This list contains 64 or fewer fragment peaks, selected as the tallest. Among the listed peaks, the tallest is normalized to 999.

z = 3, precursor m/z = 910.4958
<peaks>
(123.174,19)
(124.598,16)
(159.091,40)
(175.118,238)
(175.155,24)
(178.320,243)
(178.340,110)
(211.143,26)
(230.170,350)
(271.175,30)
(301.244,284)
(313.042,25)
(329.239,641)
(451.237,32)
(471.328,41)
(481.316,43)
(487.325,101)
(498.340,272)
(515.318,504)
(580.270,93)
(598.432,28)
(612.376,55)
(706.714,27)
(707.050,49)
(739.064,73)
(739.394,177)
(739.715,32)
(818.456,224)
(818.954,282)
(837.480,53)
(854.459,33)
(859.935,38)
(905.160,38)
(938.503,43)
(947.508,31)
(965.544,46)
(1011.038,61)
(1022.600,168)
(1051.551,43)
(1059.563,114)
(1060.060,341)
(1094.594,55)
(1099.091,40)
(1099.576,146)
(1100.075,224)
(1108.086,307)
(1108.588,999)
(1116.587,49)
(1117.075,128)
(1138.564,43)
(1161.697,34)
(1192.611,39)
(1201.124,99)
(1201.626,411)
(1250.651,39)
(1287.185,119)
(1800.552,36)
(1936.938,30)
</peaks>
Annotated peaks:
159.091	immonium W
175.118	y(1)
211.143	internal-PL
230.170	whole tag
271.175	y(2)-NH3
301.244	a(1)
329.239	b(1)
481.316	y(4)-NH3
487.325	a(2)
498.340	y(4)
515.318	b(2)
580.270	internal-PPGAQE
612.376	b(3)
706.714	y(19)^3+
707.050	y(19)^3+ 13C
739.064	y(20)^3+
739.394	y(20)^3+ 13C
818.456	y(14)^2+
818.954	y(14)^2+ 13C
837.480	b(6)
854.459	b(13)^2+
938.503	b(15)^2+
965.544	b(7)
1011.038	y(18)^2+
1022.600	y(9)
1059.563	y(19)^2+
1094.594	b(8)
1099.091	y(20)-H2O^2+
1099.576	y(20)-NH3^2+
1100.075	y(20)-NH3^2+ 13C
1108.086	y(20)^2+
1116.587	b(18)^2+
1161.697	y(10)-NH3
1192.611	y(21)-NH3^2+
1201.124	y(21)^2+
Plausible peptides:
1. [TMT6plex]-VWPPGAQEPC[Carbamidomethyl]TVRPAQVEPLLR (99%)
Modified residues: a TMT 6/10/11-plex tag on the N-terminus and carbamidomethylation on C10; Calculated monoisotopic mass: 2728.4686 Da; Precursor error: -1.1 ppm; Bonds covered: 11 of 21; From protein: Nicotinate phosphoribosyltransferase (NAPRT, Q6XQN6)

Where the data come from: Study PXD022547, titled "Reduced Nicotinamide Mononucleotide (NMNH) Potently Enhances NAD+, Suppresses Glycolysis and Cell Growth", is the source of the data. Species: Homo sapiens. Experimental condition: material: cultured cells. Protein cleavage by trypsin. MS2 spectra: HCD, acquired on Orbitrap Fusion Lumos.